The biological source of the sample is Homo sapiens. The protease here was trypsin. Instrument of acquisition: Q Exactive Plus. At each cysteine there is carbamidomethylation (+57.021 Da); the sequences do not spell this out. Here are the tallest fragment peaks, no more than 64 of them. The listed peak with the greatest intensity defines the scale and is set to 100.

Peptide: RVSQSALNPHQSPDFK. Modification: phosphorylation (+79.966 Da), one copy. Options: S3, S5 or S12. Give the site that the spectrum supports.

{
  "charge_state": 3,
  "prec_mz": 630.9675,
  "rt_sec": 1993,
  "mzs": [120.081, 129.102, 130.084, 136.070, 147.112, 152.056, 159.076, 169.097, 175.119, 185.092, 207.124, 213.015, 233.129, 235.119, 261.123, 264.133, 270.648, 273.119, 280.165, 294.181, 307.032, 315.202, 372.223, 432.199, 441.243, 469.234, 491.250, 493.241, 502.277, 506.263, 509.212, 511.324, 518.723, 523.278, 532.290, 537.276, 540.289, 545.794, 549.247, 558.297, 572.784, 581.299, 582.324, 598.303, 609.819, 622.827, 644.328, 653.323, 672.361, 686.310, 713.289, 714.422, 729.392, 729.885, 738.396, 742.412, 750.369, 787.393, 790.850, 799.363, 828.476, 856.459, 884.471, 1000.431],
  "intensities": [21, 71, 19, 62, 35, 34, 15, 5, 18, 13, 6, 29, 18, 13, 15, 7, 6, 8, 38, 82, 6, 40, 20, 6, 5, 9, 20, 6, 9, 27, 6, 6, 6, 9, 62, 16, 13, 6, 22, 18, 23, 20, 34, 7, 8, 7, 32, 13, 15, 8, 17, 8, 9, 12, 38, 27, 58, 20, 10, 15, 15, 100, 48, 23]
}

RVSQSALNPHQS[Phospho]PDFK, modified at S12. Take b5 at 558.297, b7 at 742.412 and b8 at 856.459: this evidence fits S12 and not S5. The observation of b5 at 558.297, b7 at 742.412 and b8 at 856.459 is consistent with S12 and inconsistent with S3.

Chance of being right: 0.99
Fragment matches: b2-17^2 at 120.081 | y1-18 at 129.102 | y1-17 at 130.084 | y1 at 147.112 | b5-18^2 at 270.648 | y2 at 294.181 | y8-98^2 at 469.234 | y4 at 506.263 | y8-18^2 at 509.212 | b10-17^2 at 537.276 | b5-18 at 540.289 | b10^2 at 545.794 | b5 at 558.297 | precursor-98^3 at 598.303 | b11^2 at 609.819 | b12-98^2 at 644.328 | a7 at 714.422 | b7 at 742.412 | b14-98^2 at 750.369 | b14-17^2 at 790.850 | b14^2 at 799.363 | b8 at 856.459